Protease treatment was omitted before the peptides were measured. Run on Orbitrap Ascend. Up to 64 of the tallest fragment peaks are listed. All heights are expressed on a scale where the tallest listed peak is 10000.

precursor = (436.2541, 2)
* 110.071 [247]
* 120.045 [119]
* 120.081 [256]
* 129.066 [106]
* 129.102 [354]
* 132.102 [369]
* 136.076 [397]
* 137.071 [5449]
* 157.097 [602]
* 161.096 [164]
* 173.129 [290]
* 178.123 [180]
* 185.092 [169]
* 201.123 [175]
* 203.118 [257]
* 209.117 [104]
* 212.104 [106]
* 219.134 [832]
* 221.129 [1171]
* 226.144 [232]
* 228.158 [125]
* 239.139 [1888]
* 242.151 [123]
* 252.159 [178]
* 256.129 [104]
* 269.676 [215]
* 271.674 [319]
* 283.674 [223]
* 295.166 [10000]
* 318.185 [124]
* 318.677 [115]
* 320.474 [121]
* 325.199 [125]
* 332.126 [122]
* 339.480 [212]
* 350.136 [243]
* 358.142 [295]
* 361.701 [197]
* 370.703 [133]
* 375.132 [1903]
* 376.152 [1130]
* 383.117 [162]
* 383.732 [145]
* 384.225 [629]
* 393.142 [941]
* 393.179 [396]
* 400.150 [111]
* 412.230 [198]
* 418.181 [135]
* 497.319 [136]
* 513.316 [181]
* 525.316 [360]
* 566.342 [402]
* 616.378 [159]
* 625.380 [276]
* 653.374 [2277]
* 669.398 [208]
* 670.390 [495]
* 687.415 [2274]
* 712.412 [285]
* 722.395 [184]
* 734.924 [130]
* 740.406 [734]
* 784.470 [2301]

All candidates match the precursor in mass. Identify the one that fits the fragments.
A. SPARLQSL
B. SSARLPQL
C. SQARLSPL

Option: A; peptide: SPARLQSL. Totals of matched b and y ions: 12 for A, 4 for B and 4 for C.

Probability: 99%
Identified fragments: 132.102 [y1], 219.134 [y2], 616.378 [y5], 687.415 [y6], 784.470 [y7], 185.092 [b2], 256.129 [b3], 412.230 [b4], 525.316 [b5], 653.374 [b6], 740.406 [b7], 370.703 [b7(2+)], 201.123 [y2-H2O], 669.398 [y6-H2O], 670.390 [y6-NH3], 383.732 [y7-H2O(2+)], 384.225 [y7-NH3(2+)], 318.185 [b6-H2O(2+)], 318.677 [b6-NH3(2+)], 722.395 [b7-H2O], 361.701 [b7-H2O(2+)], 157.097 [a2], 497.319 [a5], 625.380 [a6], 712.412 [a7], 325.199 [internal-PAR], 566.342 [internal-PARLQ]